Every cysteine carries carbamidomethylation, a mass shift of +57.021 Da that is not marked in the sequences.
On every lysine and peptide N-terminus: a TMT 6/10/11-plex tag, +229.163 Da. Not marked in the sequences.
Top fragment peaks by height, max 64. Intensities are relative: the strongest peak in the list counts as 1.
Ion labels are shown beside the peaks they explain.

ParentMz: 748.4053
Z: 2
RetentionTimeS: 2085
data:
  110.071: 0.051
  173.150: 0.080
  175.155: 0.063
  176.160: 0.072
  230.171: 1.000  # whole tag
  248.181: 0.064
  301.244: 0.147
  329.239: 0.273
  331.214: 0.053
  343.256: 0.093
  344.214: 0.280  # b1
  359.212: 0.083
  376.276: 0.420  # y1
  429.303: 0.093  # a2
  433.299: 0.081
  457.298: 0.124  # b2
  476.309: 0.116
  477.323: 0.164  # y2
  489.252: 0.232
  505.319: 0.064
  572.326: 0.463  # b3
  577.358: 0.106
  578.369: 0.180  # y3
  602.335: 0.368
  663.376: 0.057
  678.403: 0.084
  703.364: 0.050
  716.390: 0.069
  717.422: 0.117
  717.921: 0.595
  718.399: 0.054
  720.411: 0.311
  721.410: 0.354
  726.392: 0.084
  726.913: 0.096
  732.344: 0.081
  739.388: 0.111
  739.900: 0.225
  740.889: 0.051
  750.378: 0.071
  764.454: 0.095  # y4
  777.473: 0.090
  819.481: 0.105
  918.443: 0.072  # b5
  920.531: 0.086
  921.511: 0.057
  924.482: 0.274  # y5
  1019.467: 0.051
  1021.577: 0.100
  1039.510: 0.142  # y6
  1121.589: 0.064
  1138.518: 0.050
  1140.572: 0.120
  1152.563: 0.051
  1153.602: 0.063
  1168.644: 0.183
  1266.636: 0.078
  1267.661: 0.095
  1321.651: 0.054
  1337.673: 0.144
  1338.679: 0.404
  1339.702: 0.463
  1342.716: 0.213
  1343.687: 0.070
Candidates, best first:
- NIDCWTTK (firm, 99%)
PTMs: only the fixed ones; Chemical formula: C60[13C]8H108N14[15N]2O19S; Mass error: +3.6 ppm; Taxon: Rattus norvegicus; Measured neutral mass: 1494.796 Da; Order taken from the database: none

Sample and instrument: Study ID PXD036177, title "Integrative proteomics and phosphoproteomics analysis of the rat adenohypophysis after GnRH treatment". The material is from Rattus norvegicus. Experimental condition: material: adenohypophysis; multiplexed conditions: negative control and GnRH (gonadorelin) treated. Protein digestion was performed with trypsin. Acquisition: HCD on Q Exactive HF.